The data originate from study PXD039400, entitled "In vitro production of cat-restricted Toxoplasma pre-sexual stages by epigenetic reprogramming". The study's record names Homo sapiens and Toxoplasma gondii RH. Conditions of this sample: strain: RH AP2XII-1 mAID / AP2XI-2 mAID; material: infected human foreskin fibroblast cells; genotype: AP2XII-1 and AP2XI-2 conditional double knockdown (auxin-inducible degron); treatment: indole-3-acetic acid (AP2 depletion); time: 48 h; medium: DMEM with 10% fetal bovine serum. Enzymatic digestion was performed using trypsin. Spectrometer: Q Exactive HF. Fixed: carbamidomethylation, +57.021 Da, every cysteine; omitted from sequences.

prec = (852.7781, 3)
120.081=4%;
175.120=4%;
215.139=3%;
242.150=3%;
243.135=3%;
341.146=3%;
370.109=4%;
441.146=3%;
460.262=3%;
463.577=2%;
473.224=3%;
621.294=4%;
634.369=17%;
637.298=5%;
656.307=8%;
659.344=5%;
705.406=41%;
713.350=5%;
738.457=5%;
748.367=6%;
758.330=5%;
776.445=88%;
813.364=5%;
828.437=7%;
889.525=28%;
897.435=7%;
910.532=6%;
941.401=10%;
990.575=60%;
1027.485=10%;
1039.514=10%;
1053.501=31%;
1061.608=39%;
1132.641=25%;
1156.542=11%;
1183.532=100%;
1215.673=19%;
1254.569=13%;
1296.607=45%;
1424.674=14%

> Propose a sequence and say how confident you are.
LEETYRDFELQAATLAAFQALR (confidence 0.99)

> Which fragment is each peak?
y1 175.120
y5 634.369
y6 705.406
y7 776.445
y8 889.525
y9 990.575
y10 1061.608
y11 1132.641
b2 243.135
b4 473.224
b9 1183.532
b10 1296.607
b11 1424.674
b12^2+ 748.367
a2 215.139
internal LQ 242.150
imm. F 120.081